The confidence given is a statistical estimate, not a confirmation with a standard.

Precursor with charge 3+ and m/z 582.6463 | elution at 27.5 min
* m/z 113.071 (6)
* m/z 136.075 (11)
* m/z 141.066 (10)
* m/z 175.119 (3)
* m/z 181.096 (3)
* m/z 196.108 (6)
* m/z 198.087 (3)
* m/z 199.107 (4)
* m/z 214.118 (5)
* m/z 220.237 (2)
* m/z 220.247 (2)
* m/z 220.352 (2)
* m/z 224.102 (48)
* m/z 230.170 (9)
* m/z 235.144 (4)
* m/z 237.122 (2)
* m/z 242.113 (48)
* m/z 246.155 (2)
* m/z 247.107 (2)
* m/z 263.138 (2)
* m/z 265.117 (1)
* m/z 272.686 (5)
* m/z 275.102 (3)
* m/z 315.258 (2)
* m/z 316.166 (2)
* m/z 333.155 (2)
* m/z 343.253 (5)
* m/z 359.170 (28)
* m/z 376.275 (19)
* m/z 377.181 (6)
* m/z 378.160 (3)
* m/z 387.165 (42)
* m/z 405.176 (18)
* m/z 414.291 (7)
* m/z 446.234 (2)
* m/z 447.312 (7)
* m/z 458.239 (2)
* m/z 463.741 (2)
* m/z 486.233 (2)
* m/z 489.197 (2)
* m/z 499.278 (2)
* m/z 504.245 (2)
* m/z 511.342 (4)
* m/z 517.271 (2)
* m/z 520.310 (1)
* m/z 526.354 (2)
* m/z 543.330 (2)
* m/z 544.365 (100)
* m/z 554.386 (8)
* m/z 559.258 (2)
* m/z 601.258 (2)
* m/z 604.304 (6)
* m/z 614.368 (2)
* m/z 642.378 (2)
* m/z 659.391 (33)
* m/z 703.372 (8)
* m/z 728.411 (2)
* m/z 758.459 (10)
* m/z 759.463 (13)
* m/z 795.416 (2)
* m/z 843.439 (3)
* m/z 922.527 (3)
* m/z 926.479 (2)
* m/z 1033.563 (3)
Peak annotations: y1 +R at 175.12, y2 +A at 246.16, y4 +AE at 446.23, y5 +A at 517.27, y6 +S at 604.30, y7 +V at 703.37, b2 +(+229.16)-AI at 414.29, b3 +E at 543.33, b4 +A at 614.37, b5 +N at 728.41, b6 +D at 843.44, b7-H2O at 926.48, whole tag at 230.17
First choice: (+229.16)-AIEANDTVVSAAEAR
ID confidence: probable
Close rivals: nothing close
Formula: C70[13C]4H125N20[15N]O27; Mass error: +0.7 ppm; Bond coverage: 11 of 14

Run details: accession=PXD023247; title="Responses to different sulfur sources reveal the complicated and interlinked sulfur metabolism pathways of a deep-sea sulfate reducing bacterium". organism=Oceanidesulfovibrio marinus. The peptides come from proteins digested with trypsin. Fragment spectra were generated by HCD and measured on Q Exactive Plus.